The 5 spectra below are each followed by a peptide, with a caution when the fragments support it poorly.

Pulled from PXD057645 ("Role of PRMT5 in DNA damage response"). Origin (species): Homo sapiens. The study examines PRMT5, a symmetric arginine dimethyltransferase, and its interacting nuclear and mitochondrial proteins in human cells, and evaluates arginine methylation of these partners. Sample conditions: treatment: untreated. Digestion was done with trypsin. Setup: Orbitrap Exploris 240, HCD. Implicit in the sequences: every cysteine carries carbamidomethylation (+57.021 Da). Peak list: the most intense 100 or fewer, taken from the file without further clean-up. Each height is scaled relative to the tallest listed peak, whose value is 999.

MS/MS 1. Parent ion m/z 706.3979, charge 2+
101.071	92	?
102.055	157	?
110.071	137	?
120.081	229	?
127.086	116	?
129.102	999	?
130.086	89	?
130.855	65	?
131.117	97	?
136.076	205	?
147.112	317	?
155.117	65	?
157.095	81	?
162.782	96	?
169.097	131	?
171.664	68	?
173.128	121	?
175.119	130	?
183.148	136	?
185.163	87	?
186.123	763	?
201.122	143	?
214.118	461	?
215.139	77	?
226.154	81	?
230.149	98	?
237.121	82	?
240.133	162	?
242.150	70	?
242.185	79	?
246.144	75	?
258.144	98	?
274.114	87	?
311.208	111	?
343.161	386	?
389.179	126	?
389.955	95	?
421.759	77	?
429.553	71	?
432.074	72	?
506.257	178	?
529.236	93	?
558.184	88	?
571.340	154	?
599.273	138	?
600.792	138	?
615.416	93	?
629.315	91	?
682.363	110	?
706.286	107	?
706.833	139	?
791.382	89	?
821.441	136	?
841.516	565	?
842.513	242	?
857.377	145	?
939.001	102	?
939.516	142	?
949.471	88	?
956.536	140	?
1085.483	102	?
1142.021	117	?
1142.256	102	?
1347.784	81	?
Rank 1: no confident match

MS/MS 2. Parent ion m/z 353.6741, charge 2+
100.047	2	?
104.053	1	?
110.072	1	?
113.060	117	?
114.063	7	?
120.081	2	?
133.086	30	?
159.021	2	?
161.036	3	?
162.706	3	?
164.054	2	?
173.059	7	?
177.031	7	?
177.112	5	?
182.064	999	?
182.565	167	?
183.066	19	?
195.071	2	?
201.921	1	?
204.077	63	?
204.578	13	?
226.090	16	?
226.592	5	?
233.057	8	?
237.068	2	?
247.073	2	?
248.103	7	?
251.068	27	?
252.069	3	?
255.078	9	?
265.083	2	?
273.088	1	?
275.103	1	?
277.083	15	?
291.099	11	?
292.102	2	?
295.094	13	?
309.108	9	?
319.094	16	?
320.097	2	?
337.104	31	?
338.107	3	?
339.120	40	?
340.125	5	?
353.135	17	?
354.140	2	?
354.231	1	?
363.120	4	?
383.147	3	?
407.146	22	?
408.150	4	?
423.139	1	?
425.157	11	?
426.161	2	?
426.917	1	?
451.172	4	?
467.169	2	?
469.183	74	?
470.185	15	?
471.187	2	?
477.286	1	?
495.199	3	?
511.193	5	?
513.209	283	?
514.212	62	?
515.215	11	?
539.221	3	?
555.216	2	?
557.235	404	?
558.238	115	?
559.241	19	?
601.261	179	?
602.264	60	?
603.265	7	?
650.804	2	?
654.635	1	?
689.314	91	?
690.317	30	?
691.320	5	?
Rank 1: not identified

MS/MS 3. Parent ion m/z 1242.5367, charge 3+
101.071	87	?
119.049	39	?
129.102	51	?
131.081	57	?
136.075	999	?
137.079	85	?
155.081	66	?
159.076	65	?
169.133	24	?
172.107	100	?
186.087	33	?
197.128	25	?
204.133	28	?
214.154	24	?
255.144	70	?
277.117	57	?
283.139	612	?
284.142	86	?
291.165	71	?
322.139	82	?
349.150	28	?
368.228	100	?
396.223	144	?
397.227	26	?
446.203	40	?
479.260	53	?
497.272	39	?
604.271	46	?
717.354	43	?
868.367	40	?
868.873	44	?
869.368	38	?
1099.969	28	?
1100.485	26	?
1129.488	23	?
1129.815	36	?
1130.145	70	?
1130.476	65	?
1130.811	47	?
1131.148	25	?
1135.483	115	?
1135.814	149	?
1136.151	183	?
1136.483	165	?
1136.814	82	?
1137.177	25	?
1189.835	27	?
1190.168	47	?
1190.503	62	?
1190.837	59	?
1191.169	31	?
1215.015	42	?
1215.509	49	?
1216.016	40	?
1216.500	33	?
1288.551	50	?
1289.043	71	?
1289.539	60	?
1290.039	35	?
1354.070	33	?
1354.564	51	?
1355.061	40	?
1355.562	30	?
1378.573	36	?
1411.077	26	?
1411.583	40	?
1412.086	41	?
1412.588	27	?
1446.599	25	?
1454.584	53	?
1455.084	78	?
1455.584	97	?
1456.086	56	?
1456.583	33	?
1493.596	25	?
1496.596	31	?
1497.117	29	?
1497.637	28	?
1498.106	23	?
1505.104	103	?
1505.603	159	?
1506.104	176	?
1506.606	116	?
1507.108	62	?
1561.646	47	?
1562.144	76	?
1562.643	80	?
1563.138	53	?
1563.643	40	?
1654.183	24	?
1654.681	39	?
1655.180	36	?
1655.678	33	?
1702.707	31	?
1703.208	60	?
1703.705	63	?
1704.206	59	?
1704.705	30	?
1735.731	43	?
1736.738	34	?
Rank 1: unknown

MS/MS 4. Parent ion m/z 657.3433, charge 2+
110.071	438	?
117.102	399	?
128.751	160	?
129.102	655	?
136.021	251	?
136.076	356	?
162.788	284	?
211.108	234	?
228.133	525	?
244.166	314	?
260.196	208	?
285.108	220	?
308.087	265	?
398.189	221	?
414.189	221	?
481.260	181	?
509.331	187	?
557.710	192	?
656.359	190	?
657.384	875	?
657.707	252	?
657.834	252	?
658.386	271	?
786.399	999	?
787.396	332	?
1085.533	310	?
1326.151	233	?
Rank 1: no confident match

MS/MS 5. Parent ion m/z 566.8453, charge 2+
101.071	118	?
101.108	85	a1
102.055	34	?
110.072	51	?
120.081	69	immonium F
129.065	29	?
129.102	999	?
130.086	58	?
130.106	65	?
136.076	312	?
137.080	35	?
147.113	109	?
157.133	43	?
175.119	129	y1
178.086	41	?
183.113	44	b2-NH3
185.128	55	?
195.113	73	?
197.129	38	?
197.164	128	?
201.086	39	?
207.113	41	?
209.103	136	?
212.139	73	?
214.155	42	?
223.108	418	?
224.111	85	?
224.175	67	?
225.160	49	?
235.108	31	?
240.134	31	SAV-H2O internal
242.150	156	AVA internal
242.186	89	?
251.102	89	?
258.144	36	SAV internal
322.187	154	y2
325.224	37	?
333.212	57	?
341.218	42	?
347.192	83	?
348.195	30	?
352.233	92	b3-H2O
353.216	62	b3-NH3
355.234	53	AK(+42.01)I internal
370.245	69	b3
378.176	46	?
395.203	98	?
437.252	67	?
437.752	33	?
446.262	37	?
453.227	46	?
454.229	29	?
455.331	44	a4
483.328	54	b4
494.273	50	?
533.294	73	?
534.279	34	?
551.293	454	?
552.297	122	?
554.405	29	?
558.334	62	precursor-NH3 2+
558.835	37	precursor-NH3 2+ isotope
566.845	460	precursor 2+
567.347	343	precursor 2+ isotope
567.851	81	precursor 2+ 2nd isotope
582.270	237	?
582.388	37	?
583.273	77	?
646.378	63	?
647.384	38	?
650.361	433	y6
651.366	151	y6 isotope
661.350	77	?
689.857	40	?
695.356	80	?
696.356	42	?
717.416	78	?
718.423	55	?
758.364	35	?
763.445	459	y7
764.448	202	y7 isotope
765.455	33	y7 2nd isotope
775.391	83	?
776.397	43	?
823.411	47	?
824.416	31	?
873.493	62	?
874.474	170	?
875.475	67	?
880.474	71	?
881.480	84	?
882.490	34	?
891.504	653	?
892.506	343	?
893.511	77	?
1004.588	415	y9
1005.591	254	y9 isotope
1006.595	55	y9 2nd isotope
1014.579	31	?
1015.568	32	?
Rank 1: KAK(+42.01)ISAVAFR
Match probability: 85%
Next best: -
Formula: C52H89N15O13; Matched intensity: 35%